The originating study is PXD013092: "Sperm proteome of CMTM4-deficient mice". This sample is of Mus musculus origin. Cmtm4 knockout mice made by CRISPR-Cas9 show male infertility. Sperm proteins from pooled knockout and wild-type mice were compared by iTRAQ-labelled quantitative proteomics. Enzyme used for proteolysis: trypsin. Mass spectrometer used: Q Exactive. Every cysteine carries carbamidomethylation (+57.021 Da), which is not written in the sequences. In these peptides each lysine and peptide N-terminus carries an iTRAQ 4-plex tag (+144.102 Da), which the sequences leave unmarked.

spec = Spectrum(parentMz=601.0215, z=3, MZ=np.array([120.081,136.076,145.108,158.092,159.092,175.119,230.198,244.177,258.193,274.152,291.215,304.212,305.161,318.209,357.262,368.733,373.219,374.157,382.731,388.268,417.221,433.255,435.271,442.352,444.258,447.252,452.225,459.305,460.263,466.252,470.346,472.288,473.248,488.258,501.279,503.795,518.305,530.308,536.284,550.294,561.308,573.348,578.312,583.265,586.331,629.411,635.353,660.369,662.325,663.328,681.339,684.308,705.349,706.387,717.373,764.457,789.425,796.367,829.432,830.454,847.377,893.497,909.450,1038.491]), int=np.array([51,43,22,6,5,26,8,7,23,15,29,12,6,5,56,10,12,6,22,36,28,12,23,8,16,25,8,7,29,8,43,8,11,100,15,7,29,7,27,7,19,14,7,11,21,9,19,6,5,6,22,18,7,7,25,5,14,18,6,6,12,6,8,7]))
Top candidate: EQALMIQTLGLAPK
Conf.: confident
Next best: -
Modifications: only the fixed ones; Chemical formula: C75[13C]6H141N19[15N]2O22S; Calculated mass: 1800.0423 Da; Precursor mass error: +0.2 ppm; Explained intensity: 17%; Protein match: Adenylate kinase 8 (Ak8, Q32M07); Organism: Mus musculus; Order not shown by the fragments: Q2-A3, Q7-L9, G10-L11
Interpreted peaks: 291.215 = y1; 388.268 = y2; 459.305 = y3; 629.411 = y5; 764.457 = y13^2+; 274.152 = b1; 473.248 = b3; 586.331 = b4; 717.373 = b5; 830.454 = b6; 145.108 = tag ion